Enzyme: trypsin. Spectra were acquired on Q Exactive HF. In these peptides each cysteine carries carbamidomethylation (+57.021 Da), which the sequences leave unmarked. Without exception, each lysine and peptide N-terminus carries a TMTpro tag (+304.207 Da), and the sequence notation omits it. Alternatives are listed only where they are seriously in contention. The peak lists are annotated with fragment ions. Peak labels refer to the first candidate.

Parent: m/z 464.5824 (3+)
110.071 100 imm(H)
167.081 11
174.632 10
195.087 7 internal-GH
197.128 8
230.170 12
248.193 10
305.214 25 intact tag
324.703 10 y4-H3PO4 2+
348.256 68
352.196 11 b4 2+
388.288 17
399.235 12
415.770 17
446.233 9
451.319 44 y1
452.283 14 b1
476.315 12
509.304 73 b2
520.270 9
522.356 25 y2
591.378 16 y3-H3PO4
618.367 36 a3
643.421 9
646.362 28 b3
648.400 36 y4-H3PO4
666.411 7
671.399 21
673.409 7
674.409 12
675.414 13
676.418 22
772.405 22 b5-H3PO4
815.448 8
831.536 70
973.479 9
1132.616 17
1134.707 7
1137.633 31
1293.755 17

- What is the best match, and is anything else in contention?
  FGHGS[+79.9663]AK [99%]

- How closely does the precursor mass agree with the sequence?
  The calculated m/z equals 464.5825; accordingly, the error equals -0.1 ppm.

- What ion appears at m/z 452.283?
  For m/z 452.283, the assignment is b1: the first residue (F), charge 1+.

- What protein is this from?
  ATP binding cassette subfamily F member 2 (Abcf2, A0A096MIV5), residues 349 to 355; the same sequence is also encoded elsewhere (other genes: 1).